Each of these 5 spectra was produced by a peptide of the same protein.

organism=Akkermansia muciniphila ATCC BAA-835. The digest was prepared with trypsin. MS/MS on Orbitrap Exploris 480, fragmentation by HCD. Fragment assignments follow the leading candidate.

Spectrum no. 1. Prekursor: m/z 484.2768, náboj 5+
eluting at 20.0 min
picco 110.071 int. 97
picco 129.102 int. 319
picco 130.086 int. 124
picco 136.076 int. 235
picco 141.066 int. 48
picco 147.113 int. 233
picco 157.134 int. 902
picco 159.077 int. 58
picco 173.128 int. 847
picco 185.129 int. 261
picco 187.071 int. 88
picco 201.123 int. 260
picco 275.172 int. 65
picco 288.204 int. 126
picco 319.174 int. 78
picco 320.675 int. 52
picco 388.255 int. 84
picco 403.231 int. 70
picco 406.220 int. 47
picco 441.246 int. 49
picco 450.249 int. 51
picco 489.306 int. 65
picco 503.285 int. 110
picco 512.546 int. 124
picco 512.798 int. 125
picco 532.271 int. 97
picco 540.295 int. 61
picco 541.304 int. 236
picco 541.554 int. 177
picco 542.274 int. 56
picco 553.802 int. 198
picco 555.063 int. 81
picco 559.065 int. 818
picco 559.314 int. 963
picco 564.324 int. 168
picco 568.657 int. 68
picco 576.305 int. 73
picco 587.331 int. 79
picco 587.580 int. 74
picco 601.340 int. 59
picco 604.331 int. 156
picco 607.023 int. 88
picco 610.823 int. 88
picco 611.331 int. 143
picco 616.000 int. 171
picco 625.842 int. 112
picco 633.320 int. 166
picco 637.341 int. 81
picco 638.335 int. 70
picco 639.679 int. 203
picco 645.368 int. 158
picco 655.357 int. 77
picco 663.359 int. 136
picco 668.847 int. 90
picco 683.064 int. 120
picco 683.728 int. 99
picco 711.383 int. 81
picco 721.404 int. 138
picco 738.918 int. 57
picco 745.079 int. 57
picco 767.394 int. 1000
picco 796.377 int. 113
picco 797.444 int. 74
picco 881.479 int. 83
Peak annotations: 147.113 -> y1 +K, 388.255 -> y4 +AAV, 503.285 -> y5 +D, 320.675 -> y6(2+) +H, 711.383 -> y7 +A, 881.479 -> y9 +GL, 441.246 -> y9(2+), 553.802 -> y11(2+) +PQ, 610.823 -> y12(2+) +N, 450.249 -> y13(3+) +K, 738.918 -> y14(2+) +K, 564.324 -> y16(3+) +TI, 607.023 -> y17(3+) +K, 645.368 -> y18(3+) +D, 683.064 -> y19(3+) +L, 721.404 -> y20(3+) +D, 745.079 -> y21(3+) +A, 185.129 -> b2 +AL, 797.444 -> b15(2+), 129.102 -> y1-18, 130.086 -> y1-17, 157.134 -> a2, 110.071 -> imm(H)
Peptide call: ALADLDKTIKKNPQGLAHDAAVK
Certainty: firm, 99%
Apparently also in the isolation window: NDGRVIYTEDLR, 3+, precursor 484.25. Ions: 288.204 -> y2, 403.231 -> y3, 532.271 -> y4, 633.320 -> y5, 655.357 -> b6

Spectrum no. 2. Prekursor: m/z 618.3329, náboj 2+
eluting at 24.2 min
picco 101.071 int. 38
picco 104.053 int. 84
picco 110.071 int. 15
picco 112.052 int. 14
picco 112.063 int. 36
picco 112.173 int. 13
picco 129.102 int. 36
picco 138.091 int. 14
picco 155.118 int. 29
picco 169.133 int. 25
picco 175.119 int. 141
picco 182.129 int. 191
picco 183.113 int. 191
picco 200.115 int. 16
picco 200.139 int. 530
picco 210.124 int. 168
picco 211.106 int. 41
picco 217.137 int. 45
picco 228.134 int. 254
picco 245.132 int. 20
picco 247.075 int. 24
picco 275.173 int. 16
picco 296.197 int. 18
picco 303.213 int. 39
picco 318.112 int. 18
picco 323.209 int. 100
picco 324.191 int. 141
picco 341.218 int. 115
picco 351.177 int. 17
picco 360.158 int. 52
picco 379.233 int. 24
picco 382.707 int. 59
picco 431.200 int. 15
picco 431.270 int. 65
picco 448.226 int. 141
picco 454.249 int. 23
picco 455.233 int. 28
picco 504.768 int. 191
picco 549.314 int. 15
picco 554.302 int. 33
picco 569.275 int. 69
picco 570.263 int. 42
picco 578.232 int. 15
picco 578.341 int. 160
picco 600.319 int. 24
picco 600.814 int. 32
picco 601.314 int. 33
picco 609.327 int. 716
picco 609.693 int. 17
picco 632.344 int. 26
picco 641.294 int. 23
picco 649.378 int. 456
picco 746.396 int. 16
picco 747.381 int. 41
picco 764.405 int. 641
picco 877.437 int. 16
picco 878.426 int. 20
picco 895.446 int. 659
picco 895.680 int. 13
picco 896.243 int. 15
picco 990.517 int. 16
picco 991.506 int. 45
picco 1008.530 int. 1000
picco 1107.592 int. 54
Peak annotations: 175.119 -> y1 +R, 303.213 -> y2 +K, 431.270 -> y3 +Q, 578.341 -> y4 +F, 649.378 -> y5 +A, 764.405 -> y6 +D, 382.707 -> y6(2+), 895.446 -> y7 +M, 448.226 -> y7(2+), 1008.530 -> y8 +L, 504.768 -> y8(2+), 1107.592 -> y9 +V, 554.302 -> y9(2+), 228.134 -> b2 +QV, 341.218 -> b3 +L, 746.396 -> y6-18, 747.381 -> y6-17, 877.437 -> y7-18, 878.426 -> y7-17, 990.517 -> y8-18, 991.506 -> y8-17, 210.124 -> b2-18, 211.106 -> b2-17, 323.209 -> b3-18, 324.191 -> b3-17, 454.249 -> b4-18, 455.233 -> b4-17, 569.275 -> b5-18, 570.263 -> b5-17, 641.294 -> b6-17, 101.071 -> a1, 200.139 -> a2, 609.327 -> p-18(2+), 217.137 -> internal LM-28, 245.132 -> internal LM, 247.075 -> internal MD, 318.112 -> internal MDA, 360.158 -> internal LMD, 104.053 -> imm(M)
Peptide call: QVLMDAFQKR
Certainty: firm, 99%

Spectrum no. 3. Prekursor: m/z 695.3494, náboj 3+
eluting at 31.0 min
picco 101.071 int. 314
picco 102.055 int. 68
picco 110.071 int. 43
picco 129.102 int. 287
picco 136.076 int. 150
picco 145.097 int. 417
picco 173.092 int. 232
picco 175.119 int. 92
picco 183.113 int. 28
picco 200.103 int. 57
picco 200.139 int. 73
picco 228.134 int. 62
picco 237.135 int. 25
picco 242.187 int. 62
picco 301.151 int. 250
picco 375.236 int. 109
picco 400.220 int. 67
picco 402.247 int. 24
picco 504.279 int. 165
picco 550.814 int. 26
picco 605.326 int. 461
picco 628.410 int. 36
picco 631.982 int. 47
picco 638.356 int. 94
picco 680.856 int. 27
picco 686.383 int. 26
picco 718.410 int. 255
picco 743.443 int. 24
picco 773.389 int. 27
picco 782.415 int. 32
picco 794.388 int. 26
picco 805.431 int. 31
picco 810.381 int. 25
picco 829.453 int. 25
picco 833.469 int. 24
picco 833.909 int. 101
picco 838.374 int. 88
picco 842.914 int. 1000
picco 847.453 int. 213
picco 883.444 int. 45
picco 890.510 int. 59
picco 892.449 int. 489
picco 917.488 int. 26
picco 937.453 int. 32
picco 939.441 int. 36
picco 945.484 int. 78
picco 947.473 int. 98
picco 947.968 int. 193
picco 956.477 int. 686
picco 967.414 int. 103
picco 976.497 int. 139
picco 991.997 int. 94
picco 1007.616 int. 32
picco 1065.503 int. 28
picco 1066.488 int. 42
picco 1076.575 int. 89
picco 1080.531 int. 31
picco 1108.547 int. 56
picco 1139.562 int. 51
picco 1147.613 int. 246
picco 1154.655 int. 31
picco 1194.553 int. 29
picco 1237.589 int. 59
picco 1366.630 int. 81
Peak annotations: 175.119 -> y1 +R, 375.236 -> y3 +TV, 504.279 -> y4 +E, 605.326 -> y5 +T, 718.410 -> y6 +L, 847.453 -> y7 +E, 976.497 -> y8 +E, 1139.562 -> y9 +Y, 794.388 -> y12(2+) +REY, 842.914 -> y13(2+) +P, 892.449 -> y14(2+) +V, 956.477 -> y15(2+) +Q, 991.997 -> y16(2+) +A, 173.092 -> b2 +TA, 301.151 -> b3 +Q, 400.220 -> b4 +V, 782.415 -> b7 +PRE, 945.484 -> b8 +Y, 1108.547 -> b9 +Y, 1237.589 -> b10 +E, 1366.630 -> b11 +E, 833.909 -> y13-18(2+), 883.444 -> y14-18(2+), 947.473 -> y15-18(2+), 947.968 -> y15-17(2+), 145.097 -> a2, 917.488 -> a8, 200.103 -> internal AQ, 200.139 -> internal QV-28, 228.134 -> internal QV, 838.374 -> internal PREYYE, 101.071 -> imm(Q), 102.055 -> imm(E), 136.076 -> imm(Y)
Peptide call: TAQVPREYYEELTETVR
Certainty: firm, 99%
Apparently also in the isolation window: LKAGEFDLIAVGR, 2+, precursor 694.90. Ions: 242.187 -> b2, 402.247 -> y4, 743.443 -> y7, 890.510 -> y8, 1076.575 -> y10, 1147.613 -> y11

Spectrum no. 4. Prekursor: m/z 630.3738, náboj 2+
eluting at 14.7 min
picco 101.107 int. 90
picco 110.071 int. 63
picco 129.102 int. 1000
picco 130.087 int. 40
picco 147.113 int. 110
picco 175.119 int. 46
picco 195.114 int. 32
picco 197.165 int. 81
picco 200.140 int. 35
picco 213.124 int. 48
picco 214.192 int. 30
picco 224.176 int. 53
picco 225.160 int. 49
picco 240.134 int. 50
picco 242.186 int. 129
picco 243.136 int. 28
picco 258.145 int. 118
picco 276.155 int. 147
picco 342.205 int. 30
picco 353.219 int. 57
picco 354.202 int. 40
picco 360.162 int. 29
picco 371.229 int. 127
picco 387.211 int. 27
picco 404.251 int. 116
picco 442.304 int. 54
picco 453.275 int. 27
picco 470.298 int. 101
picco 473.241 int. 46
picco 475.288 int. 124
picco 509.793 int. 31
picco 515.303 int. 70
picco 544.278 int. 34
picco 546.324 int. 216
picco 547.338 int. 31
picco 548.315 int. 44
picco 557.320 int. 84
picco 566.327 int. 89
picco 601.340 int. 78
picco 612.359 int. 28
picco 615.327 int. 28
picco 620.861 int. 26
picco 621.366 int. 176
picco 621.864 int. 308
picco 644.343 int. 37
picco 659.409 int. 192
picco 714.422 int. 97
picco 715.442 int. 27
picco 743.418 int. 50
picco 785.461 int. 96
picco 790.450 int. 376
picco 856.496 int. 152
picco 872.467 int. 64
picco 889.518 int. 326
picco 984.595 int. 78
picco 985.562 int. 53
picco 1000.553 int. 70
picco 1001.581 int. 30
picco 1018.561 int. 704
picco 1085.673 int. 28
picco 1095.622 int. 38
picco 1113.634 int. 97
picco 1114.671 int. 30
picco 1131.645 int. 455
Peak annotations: 147.113 -> y1 +K, 276.155 -> y2 +E, 404.251 -> y3 +K, 475.288 -> y4 +A, 546.324 -> y5 +A, 659.409 -> y6 +I, 790.450 -> y7 +M, 889.518 -> y8 +V, 1018.561 -> y9 +E, 1131.645 -> y10 +L, 566.327 -> y10(2+), 242.186 -> b2 +KL, 371.229 -> b3 +E, 470.298 -> b4 +V, 601.340 -> b5 +M, 714.422 -> b6 +I, 785.461 -> b7 +A, 856.496 -> b8 +A, 984.595 -> b9 +K, 1113.634 -> b10 +E, 557.320 -> b10(2+), 129.102 -> y1-18, 130.087 -> y1-17, 258.145 -> y2-18, 387.211 -> y7-17(2+), 1000.553 -> y9-18, 224.176 -> b2-18, 225.160 -> b2-17, 353.219 -> b3-18, 354.202 -> b3-17, 453.275 -> b4-17, 1095.622 -> b10-18, 548.315 -> b10-18(2+), 101.107 -> a1, 214.192 -> a2, 442.304 -> a4, 621.366 -> p-18(2+), 621.864 -> p-17(2+), 200.140 -> internal AK, 243.136 -> internal LE, 342.205 -> internal LEV, 360.162 -> internal EVM, 473.241 -> internal LEVM
Peptide call: KLEVMIAAKEK
Certainty: firm, 99%

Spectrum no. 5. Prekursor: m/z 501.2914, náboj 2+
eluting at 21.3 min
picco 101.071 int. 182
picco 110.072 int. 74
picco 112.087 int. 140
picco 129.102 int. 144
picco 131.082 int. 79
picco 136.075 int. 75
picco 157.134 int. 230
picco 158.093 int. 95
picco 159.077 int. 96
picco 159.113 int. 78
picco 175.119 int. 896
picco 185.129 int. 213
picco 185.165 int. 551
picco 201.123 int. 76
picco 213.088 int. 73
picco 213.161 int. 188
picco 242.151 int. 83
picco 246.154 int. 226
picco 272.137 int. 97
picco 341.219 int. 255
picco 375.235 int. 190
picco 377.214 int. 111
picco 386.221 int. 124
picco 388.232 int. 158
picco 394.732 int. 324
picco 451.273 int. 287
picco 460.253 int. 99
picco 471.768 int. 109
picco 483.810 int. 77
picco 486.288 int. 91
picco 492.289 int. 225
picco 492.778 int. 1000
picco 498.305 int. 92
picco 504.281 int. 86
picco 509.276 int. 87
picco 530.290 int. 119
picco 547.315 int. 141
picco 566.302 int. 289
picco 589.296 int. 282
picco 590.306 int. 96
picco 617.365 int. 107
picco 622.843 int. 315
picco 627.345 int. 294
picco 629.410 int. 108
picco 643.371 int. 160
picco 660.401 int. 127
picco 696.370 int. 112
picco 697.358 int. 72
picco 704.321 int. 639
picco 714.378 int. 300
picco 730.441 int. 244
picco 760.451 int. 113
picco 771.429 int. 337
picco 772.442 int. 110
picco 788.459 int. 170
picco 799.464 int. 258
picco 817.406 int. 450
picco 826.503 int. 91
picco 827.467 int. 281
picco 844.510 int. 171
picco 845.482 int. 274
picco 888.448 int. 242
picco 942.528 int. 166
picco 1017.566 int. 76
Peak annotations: 175.119 -> y1 +R, 375.235 -> y3 +SI, 504.281 -> y4 +E, 617.365 -> y5 +I, 730.441 -> y6 +L, 845.482 -> y7 +D, 272.137 -> b2 +RD, 498.305 -> b4 +LI, 627.345 -> b5 +E, 714.378 -> b6 +S, 827.467 -> b7 +I, 158.093 -> y1-17, 696.370 -> b6-18, 697.358 -> b6-17, 492.289 -> p-18(2+), 492.778 -> p-17(2+), 112.087 -> imm(R-17)
Peptide call: RDLIESIR
Certainty: firm, 99%
Apparently also in the isolation window: VIQILCRR, 2+, precursor 500.81. Ions: 213.161 -> b2, 341.219 -> b3, 547.315 -> y4, 660.401 -> y5, 788.459 -> y6, 826.503 -> b7

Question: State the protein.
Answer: Uncharacterized protein (Amuc_1473, B2UL22).

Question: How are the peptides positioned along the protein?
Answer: RDLIESIR (60-67), ALADLDKTIKKNPQGLAHDAAVK (97-119), KLEVMIAAKEK (211-221), QVLMDAFQKR (249-258), TAQVPREYYEELTETVR (350-366).

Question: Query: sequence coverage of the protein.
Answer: Sequence coverage is 17% (69 of 408 residues).